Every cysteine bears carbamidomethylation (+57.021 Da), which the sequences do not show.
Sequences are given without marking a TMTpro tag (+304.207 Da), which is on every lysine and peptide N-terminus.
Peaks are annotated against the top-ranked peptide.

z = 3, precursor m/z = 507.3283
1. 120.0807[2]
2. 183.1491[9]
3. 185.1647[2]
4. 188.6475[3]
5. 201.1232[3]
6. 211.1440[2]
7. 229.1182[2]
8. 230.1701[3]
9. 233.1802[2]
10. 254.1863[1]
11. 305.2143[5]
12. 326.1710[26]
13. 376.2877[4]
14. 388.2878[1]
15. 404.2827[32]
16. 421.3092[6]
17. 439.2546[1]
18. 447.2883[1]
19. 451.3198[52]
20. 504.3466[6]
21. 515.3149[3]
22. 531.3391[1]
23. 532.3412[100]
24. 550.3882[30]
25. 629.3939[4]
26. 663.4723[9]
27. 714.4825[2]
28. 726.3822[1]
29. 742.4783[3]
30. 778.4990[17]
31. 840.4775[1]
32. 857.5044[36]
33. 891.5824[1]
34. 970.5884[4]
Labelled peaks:
- int. PL-28, 183.1491
- int. LD-28, 201.1232
- int. PL, 211.1440
- int. LD, 229.1182
- whole tag, 305.2143
- int. PLD, 326.1710
- a(1), 376.2877
- b(1), 404.2827
- int. PLDL, 439.2546
- y(1), 451.3198
- a(2), 504.3466
- b(2)-17, 515.3149
- b(2), 532.3412
- y(2), 550.3882
- b(3), 629.3939
- y(3), 663.4723
- a(4), 714.4825
- b(4), 742.4783
- y(4), 778.4990
- b(5)-17, 840.4775
- b(5), 857.5044
- y(5), 891.5824
- b(6), 970.5884
Possible sequences:
#1 VQPLDLVK - 0.99
Monoisotopic mass: 1518.9631 Da | Error: +0.0 ppm | Cleavages seen: 7 of 7 | Organism: Rattus norvegicus | Neutral mass: 1518.963 Da | Peptide ends: one end was not made by the enzyme

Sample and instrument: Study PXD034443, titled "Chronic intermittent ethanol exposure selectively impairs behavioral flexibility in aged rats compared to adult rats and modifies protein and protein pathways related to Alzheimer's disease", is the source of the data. Sample: Rattus norvegicus. The sample: material: hippocampus; time: aged (70 weeks old at start); tmt mix: ethanol gavage and water gavage rats; fraction: 11. Digestion of the proteins employed trypsin. The experiment used Q Exactive HF as its mass spectrometer.